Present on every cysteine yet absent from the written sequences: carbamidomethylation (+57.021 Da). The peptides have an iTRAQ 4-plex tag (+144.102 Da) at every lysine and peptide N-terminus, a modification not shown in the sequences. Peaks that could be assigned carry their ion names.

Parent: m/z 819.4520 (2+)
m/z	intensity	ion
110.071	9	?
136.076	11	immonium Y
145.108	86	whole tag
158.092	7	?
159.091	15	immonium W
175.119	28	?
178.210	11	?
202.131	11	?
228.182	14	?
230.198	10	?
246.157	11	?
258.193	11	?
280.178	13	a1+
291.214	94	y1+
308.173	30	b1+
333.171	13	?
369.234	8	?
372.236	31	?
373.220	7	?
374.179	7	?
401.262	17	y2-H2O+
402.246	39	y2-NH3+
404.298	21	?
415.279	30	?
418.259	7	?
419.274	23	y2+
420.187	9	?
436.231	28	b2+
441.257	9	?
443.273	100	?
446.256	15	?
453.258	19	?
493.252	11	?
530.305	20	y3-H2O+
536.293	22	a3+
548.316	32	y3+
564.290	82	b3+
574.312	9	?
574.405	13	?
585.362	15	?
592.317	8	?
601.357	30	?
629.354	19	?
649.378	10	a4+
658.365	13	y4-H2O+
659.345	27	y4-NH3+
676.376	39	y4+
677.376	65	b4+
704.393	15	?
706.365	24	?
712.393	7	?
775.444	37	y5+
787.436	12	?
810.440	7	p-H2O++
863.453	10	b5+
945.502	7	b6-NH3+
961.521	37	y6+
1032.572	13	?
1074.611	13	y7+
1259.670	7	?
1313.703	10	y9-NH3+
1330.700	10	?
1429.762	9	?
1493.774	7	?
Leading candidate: YQQLWVQEQK
Conf.: 90%
Elemental formula: C70[13C]6H116N18[15N]2O20
Precursor mass error: +4.7 ppm
Backbone bonds with an ion: 9 of 9
From protein: Cilia- and flagella-associated protein 77 (Cfap77, A0A087WRI3)
Protein positions: 187-196
Taxon: Mus musculus
Precursor neutral mass: 1636.889 Da
Order not shown by the fragments: none

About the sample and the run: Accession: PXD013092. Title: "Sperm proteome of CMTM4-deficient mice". This one is from Mus musculus. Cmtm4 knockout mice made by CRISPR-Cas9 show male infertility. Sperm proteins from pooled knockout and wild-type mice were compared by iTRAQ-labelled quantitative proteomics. Conditions of this sample: material: sperm; itraq mix: Cmtm4 knockout and wild type. Cleavage enzyme: trypsin. MS instrument: Q Exactive.